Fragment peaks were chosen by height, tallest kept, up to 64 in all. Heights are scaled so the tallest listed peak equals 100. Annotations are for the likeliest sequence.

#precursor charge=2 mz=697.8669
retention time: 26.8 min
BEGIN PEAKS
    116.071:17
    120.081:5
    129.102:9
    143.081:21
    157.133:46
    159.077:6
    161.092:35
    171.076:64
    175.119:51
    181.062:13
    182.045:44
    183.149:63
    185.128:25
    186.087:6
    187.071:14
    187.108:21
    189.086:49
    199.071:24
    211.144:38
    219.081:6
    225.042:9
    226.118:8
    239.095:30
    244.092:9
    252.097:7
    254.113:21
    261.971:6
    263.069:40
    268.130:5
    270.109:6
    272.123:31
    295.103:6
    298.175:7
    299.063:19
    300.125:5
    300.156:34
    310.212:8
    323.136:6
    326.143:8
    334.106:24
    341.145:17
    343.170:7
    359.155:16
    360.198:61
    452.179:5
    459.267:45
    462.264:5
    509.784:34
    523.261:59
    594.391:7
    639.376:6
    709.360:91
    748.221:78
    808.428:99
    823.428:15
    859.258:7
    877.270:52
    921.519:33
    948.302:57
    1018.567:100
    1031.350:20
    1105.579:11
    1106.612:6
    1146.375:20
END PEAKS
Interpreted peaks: y_1 175.119; y_4 523.261; y_5 709.360; y_6 808.428; y_7 921.519; y_8 1018.567; y_8^2+ 509.784; b_2 189.086; b_2-H2O 171.076; b_3-H2O 272.123; b_4-H2O 359.155; a_2 161.092; SPI internal 298.175; PIV internal 310.212; imm F 120.081
Best candidate: TSTSPIVK(cm)SFNR (confidence 0.75)
Neutral mass: 1393.719 Da

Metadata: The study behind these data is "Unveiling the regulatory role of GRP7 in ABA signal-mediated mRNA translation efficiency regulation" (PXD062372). Organism of origin: Arabidopsis thaliana. Anti-FLAG immunoprecipitation from three-day-old seedlings; elution in SDS buffer, Coomassie gel, in-gel DTT reduction, iodoacetamide alkylation, trypsin digestion, acetonitrile peptide extraction; nanoLC-MS/MS on Q Exactive. Experimental condition: material: seedlings, 3 days old; strain: Col-0; genotype: wild type (no FLAG tag); extract: anti-FLAG immunoprecipitate; method: in-gel digest, nanoLC-MS/MS Q Exactive. Enzyme used for proteolysis: trypsin. For these spectra the fragmentation method was HCD.